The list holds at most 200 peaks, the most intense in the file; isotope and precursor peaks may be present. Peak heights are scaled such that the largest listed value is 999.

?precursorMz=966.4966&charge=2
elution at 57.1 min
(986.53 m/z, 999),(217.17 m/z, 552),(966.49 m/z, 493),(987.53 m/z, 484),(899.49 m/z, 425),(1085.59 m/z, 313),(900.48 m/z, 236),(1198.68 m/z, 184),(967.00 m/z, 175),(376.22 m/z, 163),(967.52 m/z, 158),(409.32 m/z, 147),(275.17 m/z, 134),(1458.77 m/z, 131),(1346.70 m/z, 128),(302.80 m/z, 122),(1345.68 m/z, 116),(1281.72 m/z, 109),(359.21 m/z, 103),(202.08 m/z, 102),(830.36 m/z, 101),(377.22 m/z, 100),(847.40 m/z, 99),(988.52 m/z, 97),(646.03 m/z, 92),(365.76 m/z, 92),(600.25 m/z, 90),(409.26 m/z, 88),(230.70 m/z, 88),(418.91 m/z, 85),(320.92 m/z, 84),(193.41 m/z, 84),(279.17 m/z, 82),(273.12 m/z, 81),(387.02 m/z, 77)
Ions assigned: 275.17 = y3, 376.22 = y4, 899.49 = y9, 986.53 = y10, 1085.59 = y11, 1198.68 = y12, 1458.77 = y14, 202.08 = b2, 847.40 = b8, 1281.72 = y13-CH4SO, 830.36 = b8-NH3, 966.49 = p²⁺, 273.12 = int. SGQ, 967.00 = p²⁺ M+1, 987.53 = y10 M+1
Ranked matches: {"SNSGQLM[+15.9949]LVSPQQAVTGAK": 0.90}
Calculated mass: 1930.9782 Da; Precursor mass error: +0.2 ppm; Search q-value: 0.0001; Species: Mus musculus

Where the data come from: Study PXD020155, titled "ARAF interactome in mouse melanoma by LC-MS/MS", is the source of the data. Species sampled: Mus musculus. The sample: strain: NRAS-mutated mouse melanoma cells; material: cultured melanoma cells; medium: HAM F-12 with 10% fetal bovine serum; extract: anti-ARAF immunoprecipitation, on-bead tryptic digest. Digest: trypsin. Spectra were acquired by HCD fragmentation; the instrument was Q Exactive HF-X.